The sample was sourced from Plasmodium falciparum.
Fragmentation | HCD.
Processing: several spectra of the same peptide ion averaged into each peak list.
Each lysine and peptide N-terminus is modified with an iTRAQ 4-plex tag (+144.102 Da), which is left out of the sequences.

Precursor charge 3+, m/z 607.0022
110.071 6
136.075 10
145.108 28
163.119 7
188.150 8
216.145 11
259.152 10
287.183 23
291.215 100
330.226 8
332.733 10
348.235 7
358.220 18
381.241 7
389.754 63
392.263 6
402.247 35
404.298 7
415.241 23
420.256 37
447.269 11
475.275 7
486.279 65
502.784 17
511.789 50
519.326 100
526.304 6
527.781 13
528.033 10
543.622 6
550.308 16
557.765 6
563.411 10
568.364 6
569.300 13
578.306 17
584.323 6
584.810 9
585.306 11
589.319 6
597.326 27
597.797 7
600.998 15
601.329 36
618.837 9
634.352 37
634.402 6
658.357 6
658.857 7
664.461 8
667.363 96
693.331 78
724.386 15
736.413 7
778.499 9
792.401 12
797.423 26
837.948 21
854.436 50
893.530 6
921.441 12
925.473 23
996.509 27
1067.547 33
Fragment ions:
- y(1) +K, 291.22
- y(2) +K, 563.41
- y(3) +T, 664.46
- y(3)²⁺, 332.73
- y(4) +N, 778.50
- y(4)²⁺, 389.75
- y(5) +D, 893.53
- y(5)²⁺, 447.27
- y(6)²⁺ +E, 511.79
- y(7)²⁺ +D, 569.30
- y(8)²⁺ +V, 618.84
- y(9)²⁺ +P, 667.36
- y(10)²⁺ +N, 724.39
- b(1) +N, 259.15
- b(3) +LN, 486.28
- b(6) +PVD, 797.42
- y(4)-NH3²⁺, 381.24
- y(6)-H2O²⁺, 502.78
- y(9)-H2O²⁺, 658.36
- parent-H2O³⁺, 601.00
- parent-NH3³⁺, 601.33
- whole tag, 145.11
- y(9)-H2O²⁺+i, 658.86
Sequence: NLNPVDEDNTKK
Reliability: 99%
Modified residues: only the fixed ones
Monoisotopic mass: 1817.9849 Da
Intensity explained: 45%
Order taken from the database: none